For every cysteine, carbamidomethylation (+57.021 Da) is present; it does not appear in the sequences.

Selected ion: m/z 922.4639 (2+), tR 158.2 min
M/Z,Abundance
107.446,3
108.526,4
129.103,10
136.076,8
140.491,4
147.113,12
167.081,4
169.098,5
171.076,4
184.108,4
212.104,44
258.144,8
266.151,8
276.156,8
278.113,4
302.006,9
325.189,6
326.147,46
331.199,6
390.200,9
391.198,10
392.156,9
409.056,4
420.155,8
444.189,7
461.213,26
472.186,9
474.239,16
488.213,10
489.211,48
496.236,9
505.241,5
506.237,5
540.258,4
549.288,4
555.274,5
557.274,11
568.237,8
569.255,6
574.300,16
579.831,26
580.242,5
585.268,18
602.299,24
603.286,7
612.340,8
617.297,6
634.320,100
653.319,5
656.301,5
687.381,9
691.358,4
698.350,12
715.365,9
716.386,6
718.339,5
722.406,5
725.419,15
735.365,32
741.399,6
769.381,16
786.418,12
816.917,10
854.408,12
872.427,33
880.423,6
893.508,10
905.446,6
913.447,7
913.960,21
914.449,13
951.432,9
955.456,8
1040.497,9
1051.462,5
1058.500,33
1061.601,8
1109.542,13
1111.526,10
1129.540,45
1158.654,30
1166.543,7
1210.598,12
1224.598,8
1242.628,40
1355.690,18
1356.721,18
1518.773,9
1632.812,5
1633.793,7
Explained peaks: 129.103 [y1-H2O] | 136.076 [imm. Y] | 147.113 [y1] | 184.108 [a2] | 212.104 [b2] | 258.144 [y2-H2O] | 276.156 [y2] | 278.113 [NY internal] | 326.147 [b3] | 390.200 [y3] | 391.198 [NYL internal] | 392.156 [NNY internal] | 461.213 [a4] | 472.186 [b4-NH3] | 488.213 [PFNE internal] | 489.211 [b4] | 505.241 [NNYL internal] | 555.274 [b9 2+] | 574.300 [a5] | 585.268 [b5-NH3] | 602.299 [b5] | 617.297 [y5-NH3] | 634.320 [y5] | 687.381 [a6] | 698.350 [b6-NH3] | 715.365 [b6] | 718.339 [y6-NH3] | 735.365 [y6] | 769.381 [b7-NH3] | 786.418 [b7] | 816.917 [y13 2+] | 854.408 [y7-H2O] | 872.427 [y7] | 913.447 [precursor-H2O 2+] | 913.960 [precursor-NH3 2+] | 955.456 [b8-NH3] | 1040.497 [y8-H2O] | 1058.500 [y8] | 1109.542 [b9] | 1111.526 [y9-H2O] | 1129.540 [y9] | 1210.598 [b10] | 1224.598 [y10-H2O] | 1242.628 [y10] | 1355.690 [y11] | 1518.773 [y12] | 1632.812 [y13]
Best candidate: PNNYLLAWHTPFNEK
Confidence: high
Alternative assignments: nothing close
Modified residues: none; Chemical formula: C87H122N22O23; Precursor error: +4.3 ppm; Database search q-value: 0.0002; Protein: Inactive ADP-ribosyltransferase ARH2 (ADPRHL1, Q8NDY3); Position in protein: 112-126; Taxon: Homo sapiens; Order not fixed by the main ion series: P1-N2, P11-F12

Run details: Species of origin: Homo sapiens. Sample conditions: run type: pooled QC; method: Q Exactive HF-X, label-free data-dependent acquisition, unfractionated. For digestion, trypsin was used. Peptide fragmentation: HCD.